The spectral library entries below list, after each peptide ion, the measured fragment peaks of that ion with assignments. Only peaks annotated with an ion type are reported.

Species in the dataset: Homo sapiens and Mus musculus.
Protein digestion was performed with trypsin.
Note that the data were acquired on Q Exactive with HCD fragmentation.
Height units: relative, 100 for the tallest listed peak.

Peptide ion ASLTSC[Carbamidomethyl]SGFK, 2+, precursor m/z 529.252
* 120.0807:12.5 = Imm-F
* 129.1022:36.4 = y1-H2O
* 130.0865:20.1 = y1-NH3
* 131.0813:19.7 = a2
* 147.1126:45.7 = y1
* 159.0766:22.7 = b2
* 244.1651:12.2 = a3
* 254.1505:23.3 = b3-H2O
* 351.2034:12.8 = y3
* 438.2371:14.8 = y4
* 484.7281:12.9 = y9-H2O 2+
* 598.2679:13.2 = y5
* 685.2973:60.4 = y6
* 786.3452:100.0 = y7
* 899.4255:24.1 = y8
Confidence: confident